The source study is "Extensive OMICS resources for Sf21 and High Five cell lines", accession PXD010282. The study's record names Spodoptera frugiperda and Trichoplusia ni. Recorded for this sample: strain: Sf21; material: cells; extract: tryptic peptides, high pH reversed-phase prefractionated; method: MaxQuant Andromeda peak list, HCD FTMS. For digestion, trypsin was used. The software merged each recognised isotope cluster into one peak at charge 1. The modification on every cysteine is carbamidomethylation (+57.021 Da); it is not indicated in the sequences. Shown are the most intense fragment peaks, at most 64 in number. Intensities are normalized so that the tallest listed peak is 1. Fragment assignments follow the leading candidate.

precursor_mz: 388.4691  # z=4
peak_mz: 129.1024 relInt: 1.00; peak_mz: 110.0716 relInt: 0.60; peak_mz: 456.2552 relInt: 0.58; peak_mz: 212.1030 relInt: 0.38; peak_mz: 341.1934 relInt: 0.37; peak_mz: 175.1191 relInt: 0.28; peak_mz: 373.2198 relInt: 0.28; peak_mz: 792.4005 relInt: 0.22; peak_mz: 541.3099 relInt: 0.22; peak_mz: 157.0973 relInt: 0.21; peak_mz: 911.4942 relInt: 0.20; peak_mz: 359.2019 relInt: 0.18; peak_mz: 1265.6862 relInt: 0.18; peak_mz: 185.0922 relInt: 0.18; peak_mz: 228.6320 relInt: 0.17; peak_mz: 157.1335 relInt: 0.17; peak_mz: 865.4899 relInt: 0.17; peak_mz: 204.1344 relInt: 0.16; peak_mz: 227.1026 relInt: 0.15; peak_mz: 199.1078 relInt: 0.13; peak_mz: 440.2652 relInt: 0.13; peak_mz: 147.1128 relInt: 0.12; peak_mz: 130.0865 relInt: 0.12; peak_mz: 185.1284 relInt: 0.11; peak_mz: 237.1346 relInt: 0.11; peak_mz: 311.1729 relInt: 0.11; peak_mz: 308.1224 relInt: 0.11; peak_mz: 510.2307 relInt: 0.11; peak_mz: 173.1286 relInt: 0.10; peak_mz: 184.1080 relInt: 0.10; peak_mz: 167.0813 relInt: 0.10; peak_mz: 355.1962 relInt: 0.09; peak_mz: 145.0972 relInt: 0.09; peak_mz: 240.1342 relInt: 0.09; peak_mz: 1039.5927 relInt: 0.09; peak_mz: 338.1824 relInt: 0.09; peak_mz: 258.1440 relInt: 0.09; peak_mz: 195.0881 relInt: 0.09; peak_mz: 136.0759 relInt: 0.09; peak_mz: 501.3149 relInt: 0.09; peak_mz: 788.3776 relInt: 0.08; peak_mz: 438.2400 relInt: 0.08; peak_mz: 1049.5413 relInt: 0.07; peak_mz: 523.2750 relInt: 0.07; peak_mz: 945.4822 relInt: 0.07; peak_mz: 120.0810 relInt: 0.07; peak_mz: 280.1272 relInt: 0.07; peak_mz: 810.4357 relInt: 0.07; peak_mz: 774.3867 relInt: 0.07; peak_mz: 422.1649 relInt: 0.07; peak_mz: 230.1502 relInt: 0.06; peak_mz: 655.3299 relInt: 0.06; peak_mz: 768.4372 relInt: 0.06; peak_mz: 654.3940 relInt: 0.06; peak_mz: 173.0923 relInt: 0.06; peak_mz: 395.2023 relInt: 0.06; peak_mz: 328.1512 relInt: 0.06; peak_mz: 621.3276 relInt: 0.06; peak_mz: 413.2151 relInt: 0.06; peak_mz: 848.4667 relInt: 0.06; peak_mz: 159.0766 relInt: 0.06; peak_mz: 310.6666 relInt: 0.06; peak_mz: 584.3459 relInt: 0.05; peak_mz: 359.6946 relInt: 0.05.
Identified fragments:
- y1 +R, 175.1191
- y3 +PS, 359.2019
- y4 +P, 456.2552
- y4(2+), 228.6320
- y5 +K, 584.3459
- y8 +PET, 911.4942
- y9 +K, 1039.5927
- y11 +PE, 1265.6862
- b2 +IA, 185.1284
- y3-H2O, 341.1934
- a2, 157.1335
- int TPE, 328.1512
- int PEK, 355.1962
Sequences that fit:
#1 IATPEKPETKPPSR [very high, 99%]
PTMs: none
Theoretical neutral mass: 1549.8464 Da
Explained intensity: 27%
Bond coverage: 8 of 13
Order not fixed by the main ion series: I1-A2, P4-E5, P7-T9, P12-S13